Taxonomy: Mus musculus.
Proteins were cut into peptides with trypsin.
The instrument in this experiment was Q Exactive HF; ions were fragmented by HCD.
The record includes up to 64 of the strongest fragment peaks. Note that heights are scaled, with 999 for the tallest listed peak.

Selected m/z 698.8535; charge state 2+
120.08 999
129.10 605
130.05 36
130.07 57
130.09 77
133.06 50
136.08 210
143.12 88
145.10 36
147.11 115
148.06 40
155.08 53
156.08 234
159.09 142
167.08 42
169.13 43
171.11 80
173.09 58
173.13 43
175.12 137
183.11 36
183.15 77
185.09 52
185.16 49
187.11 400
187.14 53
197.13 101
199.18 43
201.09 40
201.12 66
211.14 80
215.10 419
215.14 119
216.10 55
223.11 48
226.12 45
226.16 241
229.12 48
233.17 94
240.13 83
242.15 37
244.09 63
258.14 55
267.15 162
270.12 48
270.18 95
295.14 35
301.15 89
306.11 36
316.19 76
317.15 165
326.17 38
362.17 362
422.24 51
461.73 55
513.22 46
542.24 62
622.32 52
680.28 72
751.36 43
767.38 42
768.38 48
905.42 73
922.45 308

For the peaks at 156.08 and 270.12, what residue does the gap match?
For a gap of 114.04, the match is asparagine (N), with residue mass 114.04.

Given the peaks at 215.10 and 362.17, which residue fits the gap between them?
gap=147.07; residue=phenylalanine (F); residue mass=147.07

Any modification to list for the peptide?
Modifications to report: none.

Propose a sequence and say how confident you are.
DVFLPKPSWGNH, probability 99%

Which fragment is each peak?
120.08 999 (imm(F))
129.10 605 (n/a)
130.05 36 (n/a)
130.07 57 (n/a)
130.09 77 (n/a)
133.06 50 (n/a)
136.08 210 (n/a)
143.12 88 (n/a)
145.10 36 (n/a)
147.11 115 (n/a)
148.06 40 (n/a)
155.08 53 (n/a)
156.08 234 (y1)
159.09 142 (imm(W))
167.08 42 (int PS-H2O)
169.13 43 (n/a)
171.11 80 (n/a)
173.09 58 (n/a)
173.13 43 (n/a)
175.12 137 (n/a)
183.11 36 (n/a)
183.15 77 (int LP-CO)
185.09 52 (int PS)
185.16 49 (n/a)
187.11 400 (a2)
187.14 53 (n/a)
197.13 101 (n/a)
199.18 43 (n/a)
201.09 40 (n/a)
201.12 66 (n/a)
211.14 80 (int LP)
215.10 419 (b2)
215.14 119 (n/a)
216.10 55 (n/a)
223.11 48 (n/a)
226.12 45 (n/a)
226.16 241 (int PK)
229.12 48 (n/a)
233.17 94 (n/a)
240.13 83 (n/a)
242.15 37 (n/a)
244.09 63 (n/a)
258.14 55 (n/a)
267.15 162 (n/a)
270.12 48 (y2)
270.18 95 (n/a)
295.14 35 (n/a)
301.15 89 (n/a)
306.11 36 (n/a)
316.19 76 (n/a)
317.15 165 (n/a)
326.17 38 (n/a)
362.17 362 (b3)
422.24 51 (n/a)
461.73 55 (y8(2+))
513.22 46 (y4)
542.24 62 (int PSWGN)
622.32 52 (n/a)
680.28 72 (y6-NH3)
751.36 43 (n/a)
767.38 42 (n/a)
768.38 48 (n/a)
905.42 73 (y8-NH3)
922.45 308 (y8)

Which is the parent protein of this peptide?
Aspartate aminotransferase, mitochondrial (Got2, P05202), residues 154 to 165.